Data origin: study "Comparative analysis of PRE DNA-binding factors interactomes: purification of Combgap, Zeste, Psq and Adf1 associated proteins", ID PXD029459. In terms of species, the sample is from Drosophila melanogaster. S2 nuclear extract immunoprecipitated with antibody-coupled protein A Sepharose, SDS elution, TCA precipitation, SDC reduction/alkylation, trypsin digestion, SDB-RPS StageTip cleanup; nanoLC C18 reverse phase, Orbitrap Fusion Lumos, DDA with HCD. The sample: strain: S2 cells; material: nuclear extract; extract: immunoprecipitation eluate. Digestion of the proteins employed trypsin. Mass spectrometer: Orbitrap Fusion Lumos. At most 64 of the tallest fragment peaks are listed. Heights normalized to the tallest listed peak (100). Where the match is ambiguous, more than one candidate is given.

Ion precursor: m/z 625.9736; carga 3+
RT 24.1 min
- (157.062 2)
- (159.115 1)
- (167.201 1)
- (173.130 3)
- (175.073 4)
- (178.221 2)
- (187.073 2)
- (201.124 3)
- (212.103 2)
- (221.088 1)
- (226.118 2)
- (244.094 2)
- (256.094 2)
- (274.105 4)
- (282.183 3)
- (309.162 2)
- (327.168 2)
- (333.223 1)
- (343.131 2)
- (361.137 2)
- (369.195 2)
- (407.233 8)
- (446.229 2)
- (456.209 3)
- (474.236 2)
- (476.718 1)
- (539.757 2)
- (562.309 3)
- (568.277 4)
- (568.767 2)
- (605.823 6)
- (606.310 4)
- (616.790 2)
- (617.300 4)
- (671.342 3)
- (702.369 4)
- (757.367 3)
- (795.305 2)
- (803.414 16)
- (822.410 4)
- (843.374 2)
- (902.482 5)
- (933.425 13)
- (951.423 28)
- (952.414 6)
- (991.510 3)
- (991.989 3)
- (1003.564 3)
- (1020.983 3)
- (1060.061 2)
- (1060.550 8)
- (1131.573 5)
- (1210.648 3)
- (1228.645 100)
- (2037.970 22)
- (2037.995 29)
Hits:
1. SSSGESLPAGTVTSAHPYK | 90%
Mods: none
Chemical formula: C80H126N22O30
Precursor error: -1.1 ppm
Share of listed intensity explained: 51%
Bonds covered: 7 of 18
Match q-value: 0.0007
Measured neutral mass: 1874.899 Da
Order taken from the database: S3-L7, P8-A9, G10-T11, S14-H16, P17-K19
Peaks accounted for:
- (157.062 2) "b(2)-H2O"
- (159.115 1) "n/a"
- (167.201 1) "n/a"
- (173.130 3) "int. SL-CO"
- (175.073 4) "b(2)"
- (178.221 2) "n/a"
- (187.073 2) "int. GE"
- (201.124 3) "int. SL"
- (212.103 2) "n/a"
- (221.088 1) "n/a"
- (226.118 2) "n/a"
- (244.094 2) "b(3)-H2O"
- (256.094 2) "int. SGE-H2O"
- (274.105 4) "int. SGE"
- (282.183 3) "int. LPA"
- (309.162 2) "n/a"
- (327.168 2) "int. PAGT"
- (333.223 1) "n/a"
- (343.131 2) "n/a"
- (361.137 2) "int. SSGE"
- (369.195 2) "n/a"
- (407.233 8) "y(3)"
- (446.229 2) "n/a"
- (456.209 3) "n/a"
- (474.236 2) "n/a"
- (476.718 1) "n/a"
- (539.757 2) "n/a"
- (562.309 3) "n/a"
- (568.277 4) "n/a"
- (568.767 2) "n/a"
- (605.823 6) "y(12)-H2O++"
- (606.310 4) "y(12)-NH3++"
- (616.790 2) "n/a"
- (617.300 4) "n/a"
- (671.342 3) "n/a"
- (702.369 4) "y(6)"
- (757.367 3) "n/a"
- (795.305 2) "n/a"
- (803.414 16) "y(7)"
- (822.410 4) "n/a"
- (843.374 2) "n/a"
- (902.482 5) "y(8)"
- (933.425 13) "n/a"
- (951.423 28) "n/a"
- (952.414 6) "n/a"
- (991.510 3) "n/a"
- (991.989 3) "n/a"
- (1003.564 3) "n/a"
- (1020.983 3) "n/a"
- (1060.061 2) "n/a"
- (1060.550 8) "y(10)"
- (1131.573 5) "n/a"
- (1210.648 3) "y(12)-H2O"
- (1228.645 100) "y(12)"
- (2037.970 22) "n/a"
- (2037.995 29) "n/a"